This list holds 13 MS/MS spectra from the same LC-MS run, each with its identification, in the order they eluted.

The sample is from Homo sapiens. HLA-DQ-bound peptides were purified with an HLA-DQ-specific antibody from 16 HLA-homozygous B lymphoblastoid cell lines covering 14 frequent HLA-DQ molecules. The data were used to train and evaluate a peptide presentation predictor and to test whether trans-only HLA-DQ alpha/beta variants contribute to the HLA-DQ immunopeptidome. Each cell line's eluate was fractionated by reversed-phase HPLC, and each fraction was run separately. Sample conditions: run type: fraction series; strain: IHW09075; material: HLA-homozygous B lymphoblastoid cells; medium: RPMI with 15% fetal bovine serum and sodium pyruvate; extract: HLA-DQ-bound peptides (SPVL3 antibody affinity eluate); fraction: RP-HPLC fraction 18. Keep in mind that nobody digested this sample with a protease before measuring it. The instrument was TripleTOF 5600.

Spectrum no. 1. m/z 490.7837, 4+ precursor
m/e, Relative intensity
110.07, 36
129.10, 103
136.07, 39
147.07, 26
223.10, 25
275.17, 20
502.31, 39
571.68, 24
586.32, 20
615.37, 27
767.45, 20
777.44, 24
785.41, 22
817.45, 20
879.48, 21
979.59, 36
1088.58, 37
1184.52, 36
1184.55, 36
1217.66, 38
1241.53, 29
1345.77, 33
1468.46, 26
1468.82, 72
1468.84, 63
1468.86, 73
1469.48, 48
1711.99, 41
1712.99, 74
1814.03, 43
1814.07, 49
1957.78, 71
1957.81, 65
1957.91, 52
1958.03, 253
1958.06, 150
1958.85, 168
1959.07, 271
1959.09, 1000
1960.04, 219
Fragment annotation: 147.07 [y1 +Q] | 275.17 [y2 +K] | 502.31 [y4 +LN] | 615.37 [y5 +I] | 586.32 [b5] | 1088.58 [b10] | 1217.66 [b11 +E] | 1345.77 [b12 +K] | 1814.03 [b16] | 767.45 [b7-H2O] | 777.44 [b14-H2O++]
Call: VSRKDKATCVEKILNKQ (very likely)

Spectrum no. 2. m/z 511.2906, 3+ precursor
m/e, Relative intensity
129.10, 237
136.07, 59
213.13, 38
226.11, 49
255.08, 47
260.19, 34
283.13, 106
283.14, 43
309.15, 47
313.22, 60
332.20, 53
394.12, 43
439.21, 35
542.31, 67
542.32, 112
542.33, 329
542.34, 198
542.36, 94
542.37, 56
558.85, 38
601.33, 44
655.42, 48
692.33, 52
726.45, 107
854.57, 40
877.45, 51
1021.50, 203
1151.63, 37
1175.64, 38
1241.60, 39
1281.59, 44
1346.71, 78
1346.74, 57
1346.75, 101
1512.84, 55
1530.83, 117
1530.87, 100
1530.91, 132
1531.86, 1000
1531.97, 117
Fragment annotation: 260.19 [y2 +LK] | 542.33 [y5 +PGQ] | 655.42 [y6 +L] | 726.45 [y7 +A] | 854.57 [y8 +K] | 558.85 [y10++ +YV] | 1346.74 [y12 +DD] | 877.45 [b8] | 439.21 [b8++] | 129.10 [y1-H2O] | 283.14 [b3-H2O] | 1531.86 [p]
Call: GKDDYVKALPGQLK (near certain)

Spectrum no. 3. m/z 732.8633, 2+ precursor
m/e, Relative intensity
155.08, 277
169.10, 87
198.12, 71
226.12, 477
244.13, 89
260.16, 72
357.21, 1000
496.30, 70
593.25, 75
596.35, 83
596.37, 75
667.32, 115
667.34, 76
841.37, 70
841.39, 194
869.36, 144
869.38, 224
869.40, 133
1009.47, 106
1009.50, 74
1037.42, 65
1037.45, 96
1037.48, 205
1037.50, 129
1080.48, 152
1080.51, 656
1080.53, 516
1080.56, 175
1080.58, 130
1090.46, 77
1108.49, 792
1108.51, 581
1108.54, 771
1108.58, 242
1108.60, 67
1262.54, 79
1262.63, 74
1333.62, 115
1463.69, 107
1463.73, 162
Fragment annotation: 260.16 [y3 +GAL] | 357.21 [y4 +P] | 596.35 [y7 +PAA] | 155.08 [b2 +GP] | 869.38 [b9] | 1037.48 [b11 +PA] | 1108.51 [b12 +A] | 1333.62 [b15 +PGA] | 667.32 [b15++] | 841.39 [a9] | 1009.47 [a11] | 1080.51 [a12] | 226.12 [int. GAP]
Call: GPDEADRGAPAAPGAL (very likely)

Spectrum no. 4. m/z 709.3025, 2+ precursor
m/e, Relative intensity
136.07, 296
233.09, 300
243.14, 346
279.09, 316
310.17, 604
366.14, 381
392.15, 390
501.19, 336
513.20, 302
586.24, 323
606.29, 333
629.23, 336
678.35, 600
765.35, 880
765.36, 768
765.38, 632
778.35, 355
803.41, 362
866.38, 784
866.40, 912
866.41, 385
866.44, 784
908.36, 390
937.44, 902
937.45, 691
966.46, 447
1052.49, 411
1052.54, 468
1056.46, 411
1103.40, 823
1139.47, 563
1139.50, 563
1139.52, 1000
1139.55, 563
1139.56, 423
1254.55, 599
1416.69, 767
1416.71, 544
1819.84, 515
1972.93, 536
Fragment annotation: 678.35 [y6] | 765.35 [y7 +S] | 866.40 [y8 +T] | 937.44 [y9 +A] | 1052.49 [y10 +D] | 1139.50 [y11 +S] | 1254.55 [y12 +D] | 279.09 [b2 +YD] | 366.14 [b3 +S] | 243.14 [y2-H2O] | 1139.47 [b11-H2O] | 136.07 [Y immonium]
Call: YDSDATSSACREL (near certain)

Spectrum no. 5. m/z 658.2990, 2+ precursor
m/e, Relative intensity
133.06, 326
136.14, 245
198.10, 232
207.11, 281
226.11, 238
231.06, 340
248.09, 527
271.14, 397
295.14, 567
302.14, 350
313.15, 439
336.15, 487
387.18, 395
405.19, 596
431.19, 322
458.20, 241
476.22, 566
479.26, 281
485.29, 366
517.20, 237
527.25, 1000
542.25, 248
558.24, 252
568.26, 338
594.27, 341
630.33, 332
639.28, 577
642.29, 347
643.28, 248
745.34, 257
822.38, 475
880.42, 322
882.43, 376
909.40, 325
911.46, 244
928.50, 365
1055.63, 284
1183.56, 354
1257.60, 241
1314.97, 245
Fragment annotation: 133.06 [y1 +N] | 248.09 [y2 +D] | 822.38 [y8] | 909.40 [y9 +S] | 336.15 [b3 +TAY] | 882.43 [b9] | 1183.56 [b12 +SVD] | 231.06 [y2-NH3] | 642.29 [y7-NH3] | 476.22 [b5-H2O] | 639.28 [b6-H2O] | 302.14 [int. SVD] | 313.15 [int. PGAS] | 405.19 [int. SYPG] | 527.25 [int. PGASVD]
Call: TAYASYPGASVDN (near certain)

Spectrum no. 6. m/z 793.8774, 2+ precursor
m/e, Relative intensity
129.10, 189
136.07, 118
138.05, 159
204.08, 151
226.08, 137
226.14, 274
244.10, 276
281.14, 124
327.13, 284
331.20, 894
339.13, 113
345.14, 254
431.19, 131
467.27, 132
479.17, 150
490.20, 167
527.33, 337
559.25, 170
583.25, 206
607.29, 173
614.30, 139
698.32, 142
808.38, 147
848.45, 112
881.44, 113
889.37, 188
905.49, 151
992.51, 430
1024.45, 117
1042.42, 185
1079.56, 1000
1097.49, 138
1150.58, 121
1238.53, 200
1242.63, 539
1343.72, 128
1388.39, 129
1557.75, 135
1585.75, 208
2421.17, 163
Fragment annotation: 331.20 [y3 +PKS] | 527.33 [y5 +PV] | 848.45 [y8 +SSF] | 905.49 [y9 +G] | 992.51 [y10 +S] | 1079.56 [y11 +S] | 1242.63 [y12 +Y] | 244.10 [b2 +EN] | 345.14 [b3 +T] | 226.08 [b2-H2O] | 327.13 [b3-H2O] | 490.20 [b4-H2O] | 1042.42 [b10-H2O] | 1238.53 [b12-H2O] | 136.07 [Y immonium]
Call: ENTYSSGSSFPVPKS (near certain)

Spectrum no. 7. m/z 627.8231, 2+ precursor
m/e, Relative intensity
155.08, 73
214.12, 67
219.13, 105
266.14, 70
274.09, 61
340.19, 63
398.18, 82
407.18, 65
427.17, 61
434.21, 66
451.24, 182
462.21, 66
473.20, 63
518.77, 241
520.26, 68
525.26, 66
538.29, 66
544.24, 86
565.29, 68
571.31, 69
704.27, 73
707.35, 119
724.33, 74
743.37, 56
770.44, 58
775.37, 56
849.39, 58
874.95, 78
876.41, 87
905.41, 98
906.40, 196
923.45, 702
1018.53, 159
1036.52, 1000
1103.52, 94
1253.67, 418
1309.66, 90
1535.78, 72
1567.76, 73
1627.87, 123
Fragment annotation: 219.13 [y2 +IS] | 155.08 [b2 +GP] | 451.24 [b5 +PAQ] | 724.33 [b8 +GSE] | 923.45 [b10 +AQ] | 1036.52 [b11 +L] | 434.21 [b5-NH3] | 905.41 [b10-H2O] | 906.40 [b10-NH3] | 1018.53 [b11-H2O]
Call: GPPAQGSEAQLIS (very likely)

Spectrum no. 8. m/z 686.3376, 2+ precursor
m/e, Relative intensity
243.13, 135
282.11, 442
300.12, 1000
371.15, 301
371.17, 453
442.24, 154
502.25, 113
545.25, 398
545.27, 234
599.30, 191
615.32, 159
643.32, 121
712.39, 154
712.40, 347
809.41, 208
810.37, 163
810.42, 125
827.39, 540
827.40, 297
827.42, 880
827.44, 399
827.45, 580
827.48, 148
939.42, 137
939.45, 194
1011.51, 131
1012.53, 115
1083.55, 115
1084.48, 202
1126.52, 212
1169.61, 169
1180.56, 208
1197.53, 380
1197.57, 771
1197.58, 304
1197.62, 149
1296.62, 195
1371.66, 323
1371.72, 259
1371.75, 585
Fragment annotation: 545.25 [y6] | 827.40 [b8] | 1011.51 [b10 +PS] | 1126.52 [b11 +D] | 1197.57 [b12 +A] | 599.30 [b12++] | 1296.62 [b13 +V] | 809.41 [b8-H2O] | 810.37 [b8-NH3] | 1180.56 [b12-NH3] | 1371.66 [p] | 282.11 [int. PSD-H2O] | 300.12 [int. PSD] | 1012.53 [b10 isotope]
Call: DPKMNGALPSDAVG (very likely)

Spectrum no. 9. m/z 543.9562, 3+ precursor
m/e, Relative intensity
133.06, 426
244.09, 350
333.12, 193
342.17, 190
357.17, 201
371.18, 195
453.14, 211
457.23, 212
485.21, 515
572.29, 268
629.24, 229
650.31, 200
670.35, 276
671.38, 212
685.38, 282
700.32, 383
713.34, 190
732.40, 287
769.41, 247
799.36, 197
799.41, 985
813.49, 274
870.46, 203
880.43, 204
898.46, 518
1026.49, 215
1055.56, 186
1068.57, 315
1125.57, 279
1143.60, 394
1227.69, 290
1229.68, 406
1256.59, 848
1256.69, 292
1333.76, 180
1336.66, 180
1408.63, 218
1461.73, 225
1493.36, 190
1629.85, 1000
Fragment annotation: 133.06 [y1 +N] | 732.40 [y7] | 572.29 [b5] | 700.32 [b7 +AG] | 799.41 [b8 +V] | 898.46 [b9 +V] | 1143.60 [b12 +STG] | 1256.69 [b13 +L] | 685.38 [b14++ +I] | 244.09 [y2-NH3] | 357.17 [y3-NH3] | 813.49 [y8-H2O] | 342.17 [b7-NH3++] | 880.43 [b9-H2O] | 1068.57 [b11-H2O] | 1125.57 [b12-H2O]
Call: GQEEKAGVVSTGLIQN (near certain)

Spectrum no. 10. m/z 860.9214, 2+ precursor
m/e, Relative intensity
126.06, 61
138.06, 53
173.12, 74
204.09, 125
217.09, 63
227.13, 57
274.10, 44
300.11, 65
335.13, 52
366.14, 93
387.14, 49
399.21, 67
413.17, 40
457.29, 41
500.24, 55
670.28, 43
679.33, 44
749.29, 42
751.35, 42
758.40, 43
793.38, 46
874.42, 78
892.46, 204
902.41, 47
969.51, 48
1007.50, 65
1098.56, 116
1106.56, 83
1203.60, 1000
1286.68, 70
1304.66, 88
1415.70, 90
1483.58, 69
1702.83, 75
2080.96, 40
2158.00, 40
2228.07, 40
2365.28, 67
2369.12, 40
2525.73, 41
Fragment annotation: 793.38 [y7] | 892.46 [y8 +V] | 1007.50 [y9 +D] | 1106.56 [y10 +V] | 1203.60 [y11 +P] | 1304.66 [y12 +T] | 217.09 [y2-H2O] | 1415.70 [y13-H2O] | 500.24 [b5-H2O]
Call: SISETPVDVRVSSEES (very likely)

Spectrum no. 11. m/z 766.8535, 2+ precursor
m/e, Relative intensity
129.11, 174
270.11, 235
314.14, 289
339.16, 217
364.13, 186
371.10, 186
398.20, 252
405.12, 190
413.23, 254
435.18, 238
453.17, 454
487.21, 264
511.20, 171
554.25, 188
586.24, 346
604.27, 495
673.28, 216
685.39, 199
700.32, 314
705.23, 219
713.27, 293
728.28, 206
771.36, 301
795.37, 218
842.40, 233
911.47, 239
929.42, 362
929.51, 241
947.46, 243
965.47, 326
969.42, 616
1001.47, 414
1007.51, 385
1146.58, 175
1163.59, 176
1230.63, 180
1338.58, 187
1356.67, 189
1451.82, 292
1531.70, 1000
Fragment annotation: 604.27 [y7] | 1001.47 [y12] | 700.32 [b7] | 771.36 [b8 +A] | 842.40 [b9 +A] | 929.42 [b10 +S] | 586.24 [y7-H2O] | 673.28 [y8-H2O] | 1338.58 [b15-H2O] | 314.14 [int. PES] | 398.20 [int. PAAAS]
Call: APESFPAAASPGDSATG (very likely)

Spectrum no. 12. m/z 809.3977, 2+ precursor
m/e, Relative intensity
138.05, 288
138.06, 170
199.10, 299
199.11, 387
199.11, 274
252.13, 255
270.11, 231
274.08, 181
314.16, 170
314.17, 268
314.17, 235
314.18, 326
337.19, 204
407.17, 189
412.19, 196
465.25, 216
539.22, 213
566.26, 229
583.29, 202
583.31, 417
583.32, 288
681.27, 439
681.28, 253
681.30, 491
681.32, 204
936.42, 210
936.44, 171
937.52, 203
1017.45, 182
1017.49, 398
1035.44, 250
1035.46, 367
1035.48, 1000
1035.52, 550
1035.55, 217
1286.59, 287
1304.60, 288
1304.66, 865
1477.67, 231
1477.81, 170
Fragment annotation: 314.17 [y3 +PTP] | 583.31 [y6 +PTA] | 937.52 [y10] | 270.11 [b3 +DPG] | 539.22 [b6 +DPG] | 681.28 [b8 +AA] | 936.42 [b11 +PAS] | 1035.48 [b12 +V] | 1304.60 [b15 +PTA] | 199.11 [y2-H2O] | 1017.45 [b12-H2O] | 1286.59 [b15-H2O] | 465.25 [int. PGAAPA]
Call: DPGDPGAAPASVPTAPTP (very likely)

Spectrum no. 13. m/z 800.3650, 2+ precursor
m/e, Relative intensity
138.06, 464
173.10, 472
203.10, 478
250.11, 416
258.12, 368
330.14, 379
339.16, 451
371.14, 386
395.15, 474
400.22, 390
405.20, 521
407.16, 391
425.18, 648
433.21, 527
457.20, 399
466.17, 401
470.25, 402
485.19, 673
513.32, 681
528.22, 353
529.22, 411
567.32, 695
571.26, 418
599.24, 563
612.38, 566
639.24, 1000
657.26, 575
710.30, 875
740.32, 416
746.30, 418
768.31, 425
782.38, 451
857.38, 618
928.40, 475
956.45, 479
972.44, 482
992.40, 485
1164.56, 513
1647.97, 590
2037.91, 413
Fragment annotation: 173.10 [y2 +GP] | 571.26 [y8] | 528.22 [b5] | 657.26 [b6 +E] | 857.38 [b8 +EA] | 928.40 [b9 +A] | 639.24 [b6-H2O] | 768.31 [b7-H2O]
Call: (+42.01)-AESPTEEAATAGAGAAGP (very likely)